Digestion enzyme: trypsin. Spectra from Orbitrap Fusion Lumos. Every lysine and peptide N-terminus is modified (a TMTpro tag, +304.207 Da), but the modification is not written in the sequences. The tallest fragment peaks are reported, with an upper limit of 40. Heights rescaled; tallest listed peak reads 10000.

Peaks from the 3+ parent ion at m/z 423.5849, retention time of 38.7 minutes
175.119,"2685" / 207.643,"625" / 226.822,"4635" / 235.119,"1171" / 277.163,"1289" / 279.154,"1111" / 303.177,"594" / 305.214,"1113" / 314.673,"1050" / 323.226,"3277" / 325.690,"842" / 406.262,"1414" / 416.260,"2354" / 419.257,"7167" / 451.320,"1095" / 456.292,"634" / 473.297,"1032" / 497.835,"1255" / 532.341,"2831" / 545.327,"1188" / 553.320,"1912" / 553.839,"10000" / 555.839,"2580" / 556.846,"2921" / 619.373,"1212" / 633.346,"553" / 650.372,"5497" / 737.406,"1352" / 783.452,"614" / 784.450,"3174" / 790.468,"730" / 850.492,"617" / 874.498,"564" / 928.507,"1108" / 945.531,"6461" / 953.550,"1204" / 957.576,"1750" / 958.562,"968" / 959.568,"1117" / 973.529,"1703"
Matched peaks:
175.12 y1
303.18 y2
416.26 y3
553.32 y4
277.16 y4^2
650.37 y5
325.69 y5^2
737.41 y6
850.49 y7
419.26 b1
532.34 b2
619.37 b3
633.35 y5-17
305.21 whole tag
Suggested sequence: NISPHLQR
Confidence: 99%
PTMs: only the fixed ones; Formula: C49[13C]7H94N16[15N]2O15; Calculated monoisotopic mass: 1267.7322 Da; Bond coverage: 7 of 7; Neutral mass: 1267.733 Da; Residues whose order the peaks leave open: none